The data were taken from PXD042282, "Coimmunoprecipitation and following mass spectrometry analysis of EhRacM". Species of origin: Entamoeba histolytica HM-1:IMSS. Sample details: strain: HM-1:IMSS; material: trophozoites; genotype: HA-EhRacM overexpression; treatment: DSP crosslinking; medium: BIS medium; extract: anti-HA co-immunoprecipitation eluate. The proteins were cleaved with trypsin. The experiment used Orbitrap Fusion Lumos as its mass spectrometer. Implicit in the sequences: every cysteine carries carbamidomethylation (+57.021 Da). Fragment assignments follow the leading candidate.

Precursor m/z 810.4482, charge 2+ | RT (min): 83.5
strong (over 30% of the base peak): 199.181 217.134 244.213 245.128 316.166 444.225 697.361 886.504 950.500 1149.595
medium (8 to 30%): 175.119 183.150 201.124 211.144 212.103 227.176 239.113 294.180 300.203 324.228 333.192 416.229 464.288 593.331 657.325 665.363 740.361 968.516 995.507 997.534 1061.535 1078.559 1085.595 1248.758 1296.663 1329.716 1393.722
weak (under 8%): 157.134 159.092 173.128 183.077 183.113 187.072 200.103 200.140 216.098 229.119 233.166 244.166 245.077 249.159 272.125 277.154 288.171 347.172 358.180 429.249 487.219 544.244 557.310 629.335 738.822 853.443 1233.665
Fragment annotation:
m/z 294.180: y2+
m/z 464.288: y4+
m/z 593.331: y5+
m/z 740.361: y6+
m/z 853.443: y7+
m/z 950.500: y8+
m/z 1078.559: y9+
m/z 1149.595: y10+
m/z 1296.663: y11+
m/z 1393.722: y12+
m/z 697.361: y12++
m/z 227.176: b2+
m/z 324.228: b3+
m/z 277.154: y2-NH3+
m/z 886.504: y8-CH4SO+
m/z 1061.535: y9-NH3+
m/z 1085.595: y10-CH4SO+
m/z 1329.716: y12-CH4SO+
m/z 665.363: y12-CH4SO++
m/z 199.181: a2+
m/z 316.166: internal-PFA
m/z 347.172: internal-FAQ
m/z 358.180: internal-PLM[Oxidation]
m/z 429.249: internal-LPFA
m/z 444.225: internal-PFAQ
m/z 487.219: internal-PLM[Oxidation]E
m/z 544.244: internal-PLM[Oxidation]EG
m/z 657.325: internal-PLM[Oxidation]EGI
Candidate: LLPFAQPLM[Oxidation]EGIFK
P(correct): 99%
Modifications: oxidation on M9
Formula: C78H122N16O19S
Monoisotopic mass: 1618.8793 Da
Precursor mass error: +1.6 ppm
Explained intensity: 57%
Observed mass: 1618.882 Da